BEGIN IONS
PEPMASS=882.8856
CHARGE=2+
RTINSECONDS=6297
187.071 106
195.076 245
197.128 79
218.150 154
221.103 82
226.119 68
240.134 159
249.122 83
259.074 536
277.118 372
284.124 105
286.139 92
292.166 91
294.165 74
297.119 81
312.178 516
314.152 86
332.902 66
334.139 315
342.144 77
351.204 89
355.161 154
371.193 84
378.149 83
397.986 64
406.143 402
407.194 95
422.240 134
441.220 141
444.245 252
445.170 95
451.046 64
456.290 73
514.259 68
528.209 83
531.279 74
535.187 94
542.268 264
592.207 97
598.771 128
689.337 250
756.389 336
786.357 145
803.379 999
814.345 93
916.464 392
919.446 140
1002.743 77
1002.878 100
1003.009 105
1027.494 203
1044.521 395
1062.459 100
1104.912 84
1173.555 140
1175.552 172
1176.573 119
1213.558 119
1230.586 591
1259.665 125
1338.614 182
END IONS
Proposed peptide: [Gln->pyro-Glu]-QM[Oxidation]FEGEQINFTEHR - firm
PTMs: cyclisation to pyroglutamate on the N-terminus and oxidation on M2
Molecular formula: C76H109N21O26S
Bonds covered: 11 of 13
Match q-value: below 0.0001
From protein: Glucose-6-phosphate isomerase (pgi, Q8KDQ7)
Location: 77-90
Taxon: Chlorobaculum tepidum
Stretches of unproven order: Q1-M2, H13-R14
Annotated peaks: 187.071 [int(EG)], 195.076 [b2-CH4SO], 249.122 [int(FT)], 259.074 [b2], 277.118 [int(FE)], 294.165 [y2-H2O], 312.178 [y2], 334.139 [int(FEG)], 342.144 [b3-CH4SO], 371.193 [int(EQI)], 378.149 [a3], 406.143 [b3], 441.220 [y3], 528.209 [b5-CH4SO], 535.187 [b4], 542.268 [y4], 592.207 [b5], 689.337 [y5], 786.357 [y6-NH3], 803.379 [y6], 916.464 [y7], 1027.494 [y8-NH3], 1044.521 [y8], 1173.555 [y9], 1213.558 [y10-NH3], 1230.586 [y10]

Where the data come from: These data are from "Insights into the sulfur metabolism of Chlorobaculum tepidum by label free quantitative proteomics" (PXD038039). The biological source of the sample is Chlorobaculum tepidum TLS. Sample details: material: whole cell lysate; time: 20 hours post incubation. The digest was prepared with trypsin. The fragments were produced by HCD.